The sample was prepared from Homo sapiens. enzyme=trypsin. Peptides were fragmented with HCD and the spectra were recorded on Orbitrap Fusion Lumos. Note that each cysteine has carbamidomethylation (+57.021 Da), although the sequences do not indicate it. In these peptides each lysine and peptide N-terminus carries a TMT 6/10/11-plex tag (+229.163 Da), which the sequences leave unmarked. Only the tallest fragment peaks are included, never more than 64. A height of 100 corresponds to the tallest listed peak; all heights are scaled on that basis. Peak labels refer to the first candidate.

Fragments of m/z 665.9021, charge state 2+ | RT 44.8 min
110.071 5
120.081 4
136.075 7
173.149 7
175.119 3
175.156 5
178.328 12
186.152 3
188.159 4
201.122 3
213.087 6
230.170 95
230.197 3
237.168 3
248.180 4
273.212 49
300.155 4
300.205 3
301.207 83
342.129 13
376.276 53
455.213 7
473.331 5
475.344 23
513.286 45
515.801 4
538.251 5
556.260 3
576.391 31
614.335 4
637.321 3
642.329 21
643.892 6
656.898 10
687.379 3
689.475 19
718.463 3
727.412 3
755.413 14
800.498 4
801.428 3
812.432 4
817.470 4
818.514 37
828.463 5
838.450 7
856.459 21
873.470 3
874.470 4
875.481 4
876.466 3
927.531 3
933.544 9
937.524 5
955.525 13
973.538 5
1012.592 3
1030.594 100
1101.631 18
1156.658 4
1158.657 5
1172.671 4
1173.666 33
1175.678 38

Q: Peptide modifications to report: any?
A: No, none to report.

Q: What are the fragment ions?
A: TV internal (201.122) | PD internal (213.087) | cleaved tag (230.170) | a1 (273.212) | b1 (301.207) | PDE internal (342.129) | y1 (376.276) | PDEL internal (455.213) | y2 (475.344) | b3 (513.286) | y7 2+ (515.801) | PDELT internal (556.260) | y3 (576.391) | a4 (614.335) | b4 (642.329) | precursor-H2O 2+ (656.898) | y4 (689.475) | b5 (755.413) | y5 (818.514) | a6 (828.463) | b6-H2O (838.450) | b6 (856.459) | a7 (927.531) | y6 (933.544) | b7-H2O (937.524) | b7 (955.525) | y7-H2O (1012.592) | y7 (1030.594)

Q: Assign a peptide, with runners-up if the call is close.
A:
#1 APDELTVK, 99%

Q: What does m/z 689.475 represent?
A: Peak at m/z 689.475, assigned y4: the last 4 residues (LTVK), charge 1+.

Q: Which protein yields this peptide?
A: Heat shock protein beta-1 (HSPB1, P04792), residues 105 to 112.

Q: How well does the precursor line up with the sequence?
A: Calculation gives m/z 665.9028, hence an error of -1.0 ppm.

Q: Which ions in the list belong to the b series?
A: b1, b3, b4, b5, b6 and b7.